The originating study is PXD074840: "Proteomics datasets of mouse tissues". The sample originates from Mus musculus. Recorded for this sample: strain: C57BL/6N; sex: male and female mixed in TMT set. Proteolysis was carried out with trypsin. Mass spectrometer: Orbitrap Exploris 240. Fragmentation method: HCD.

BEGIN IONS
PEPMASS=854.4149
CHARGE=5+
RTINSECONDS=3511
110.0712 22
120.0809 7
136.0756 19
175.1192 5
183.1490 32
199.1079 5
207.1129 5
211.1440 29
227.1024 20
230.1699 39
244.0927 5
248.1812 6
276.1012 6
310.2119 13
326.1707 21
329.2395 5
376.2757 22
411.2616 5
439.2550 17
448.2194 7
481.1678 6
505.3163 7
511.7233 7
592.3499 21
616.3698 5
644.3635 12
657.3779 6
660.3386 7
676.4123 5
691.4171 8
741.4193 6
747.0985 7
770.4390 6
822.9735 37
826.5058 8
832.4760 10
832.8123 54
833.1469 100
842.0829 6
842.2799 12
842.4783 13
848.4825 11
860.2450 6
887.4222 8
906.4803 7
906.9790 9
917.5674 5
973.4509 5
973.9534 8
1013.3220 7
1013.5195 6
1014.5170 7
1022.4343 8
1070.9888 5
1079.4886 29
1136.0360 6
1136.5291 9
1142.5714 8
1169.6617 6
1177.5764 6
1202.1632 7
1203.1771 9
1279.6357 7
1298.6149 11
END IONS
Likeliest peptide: YASIC[+57.0215]QQNGLVPIVEPEVLPDGDHDLEHC[+57.0215]QYVSEK[+229.1629], 0.90
Modified residues: carbamidomethylation on C5, carbamidomethylation on C29 and a TMT 6/10/11-plex tag on K35 | Mass error: -0.5 ppm | Bonds covered: 12 of 34 | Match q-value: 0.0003 | Protein: Fructose-bisphosphate aldolase B (Aldob, Q91Y97) | Position in protein: 174-208 | Species: Mus musculus | Neutral mass: 4267.038 Da | Residues whose order the peaks leave open: Y1-G9, L10-E15, P16-V18, P20-D21, G22-D23, H24-E27, C29-Y31
Peaks accounted for: y1 (376.2757), y2 (505.3163), y3 (592.3499), y4 (691.4171), y7 (1142.5714), y8 (1279.6357), y12++ (887.4222), y14++ (973.4509), y16++ (1079.4886), y17++ (1136.0360), y20++ (1298.6149), b9 (1022.4343), y16-NH3++ (1070.9888), a2 (207.1129), LVP internal (310.2119), VEP internal (326.1707), PIVE internal (439.2550), immonium H (110.0712), immonium Y (136.0756), intact tag (230.1699), y14++ isotope (973.9534), y17++ isotope (1136.5291)